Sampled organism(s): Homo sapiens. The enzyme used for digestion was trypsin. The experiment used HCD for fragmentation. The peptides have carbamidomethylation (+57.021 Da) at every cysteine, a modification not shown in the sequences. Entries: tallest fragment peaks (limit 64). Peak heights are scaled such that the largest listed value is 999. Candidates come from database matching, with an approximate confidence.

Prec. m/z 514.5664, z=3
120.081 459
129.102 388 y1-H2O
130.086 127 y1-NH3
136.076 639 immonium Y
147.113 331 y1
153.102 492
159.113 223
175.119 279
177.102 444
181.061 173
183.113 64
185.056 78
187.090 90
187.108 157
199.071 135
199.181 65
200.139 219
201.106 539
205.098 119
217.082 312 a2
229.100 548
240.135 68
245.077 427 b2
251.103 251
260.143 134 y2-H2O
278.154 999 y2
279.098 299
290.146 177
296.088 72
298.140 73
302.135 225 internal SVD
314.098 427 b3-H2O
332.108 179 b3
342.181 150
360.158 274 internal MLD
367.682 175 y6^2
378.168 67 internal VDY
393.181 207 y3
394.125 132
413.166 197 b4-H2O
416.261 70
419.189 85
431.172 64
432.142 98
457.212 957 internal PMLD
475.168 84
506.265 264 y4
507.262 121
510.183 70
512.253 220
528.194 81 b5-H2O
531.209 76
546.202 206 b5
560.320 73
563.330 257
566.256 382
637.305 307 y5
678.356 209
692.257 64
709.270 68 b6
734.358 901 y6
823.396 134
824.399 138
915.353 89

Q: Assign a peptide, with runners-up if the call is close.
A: DESVDYVPMLDMK
Certainty: 99%

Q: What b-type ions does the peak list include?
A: b2, b3, b5 and b6.

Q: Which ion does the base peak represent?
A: The ion at m/z 278.154 is y2, corresponding to the last 2 residues (MK), charge 1+.

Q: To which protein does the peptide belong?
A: Platelet-derived growth factor receptor beta (PDGFRB, P09619), residues 746 to 758.